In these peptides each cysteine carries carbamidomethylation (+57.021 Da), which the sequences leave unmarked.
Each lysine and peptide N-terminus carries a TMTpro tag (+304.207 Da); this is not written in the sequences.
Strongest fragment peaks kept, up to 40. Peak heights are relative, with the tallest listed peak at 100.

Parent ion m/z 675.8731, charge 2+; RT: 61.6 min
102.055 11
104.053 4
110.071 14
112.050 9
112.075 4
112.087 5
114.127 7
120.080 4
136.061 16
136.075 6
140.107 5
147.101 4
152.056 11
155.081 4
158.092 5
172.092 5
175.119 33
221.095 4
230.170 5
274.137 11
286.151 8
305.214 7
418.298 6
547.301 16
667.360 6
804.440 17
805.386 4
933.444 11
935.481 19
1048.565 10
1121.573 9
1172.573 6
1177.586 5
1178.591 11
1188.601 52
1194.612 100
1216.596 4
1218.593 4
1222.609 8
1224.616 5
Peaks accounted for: 175.119 y1 +R, 547.301 y4 +MLQ, 805.386 y6 +EE, 933.444 y7 +Q, 418.298 b1 +L, 804.440 b4 +QEE, 935.481 b5 +M, 1048.565 b6 +L, 158.092 y1-NH3, 286.151 y2-NH3, 667.360 prec-NH3 2+, 102.055 immonium E, 104.053 immonium M, 112.087 immonium R-NH3, 305.214 whole tag
ID: LQEEMLQR (confidence 0.99)
Molecular formula: C51[13C]7H100N14[15N]2O18S | Backbone bonds with an ion: 6 of 7 | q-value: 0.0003 | Source protein: Vimentin (VIM, P08670)

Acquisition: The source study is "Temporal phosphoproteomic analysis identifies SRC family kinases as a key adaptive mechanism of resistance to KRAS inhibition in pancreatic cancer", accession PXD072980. In terms of species, the sample is from Homo sapiens. Recorded for this sample: material: pancreatic cancer cells. The proteins had been digested by trypsin. The peptide ions were fragmented by HCD; the mass spectrometer was Orbitrap Exploris 480.